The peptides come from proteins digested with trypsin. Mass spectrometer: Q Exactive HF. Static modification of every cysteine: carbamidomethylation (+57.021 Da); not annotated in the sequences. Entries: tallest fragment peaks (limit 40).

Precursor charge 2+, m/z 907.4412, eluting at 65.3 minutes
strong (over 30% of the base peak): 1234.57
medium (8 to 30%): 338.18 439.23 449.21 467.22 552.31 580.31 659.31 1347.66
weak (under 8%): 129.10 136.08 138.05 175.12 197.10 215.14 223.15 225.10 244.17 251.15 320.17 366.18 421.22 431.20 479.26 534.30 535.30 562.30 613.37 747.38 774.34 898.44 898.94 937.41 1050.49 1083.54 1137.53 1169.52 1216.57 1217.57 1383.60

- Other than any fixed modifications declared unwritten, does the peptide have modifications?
  No, nothing to report.

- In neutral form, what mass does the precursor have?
  A neutral mass of 1812.868 Da follows from (m/z − 1.00728) × 2.

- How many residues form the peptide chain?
  15 residues in total.

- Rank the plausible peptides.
  ELSHLPSLYDYSAYR
Certainty: very strong

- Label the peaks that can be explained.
  y10 = 1234.57; b4 = 467.22; b5 = 580.31; b4-H2O = 449.21; a5 = 552.31; y11 = 1347.66; y5 = 659.31; a4 = 439.23; y2 = 338.18; b5-H2O = 562.30; SH internal = 225.10; HL internal = 251.15; y9 = 1137.53; y7 = 937.41; imm Y = 136.08; HL-CO internal = 223.15; y10-H2O M+1 = 1217.57; y1 = 175.12; prec-H2O(2+) M+1 = 898.94; SH-CO internal = 197.10; y10-H2O = 1216.57; prec-H2O(2+) = 898.44; a2 = 215.14; y8 = 1050.49; y6 = 774.34; y2-H2O = 320.17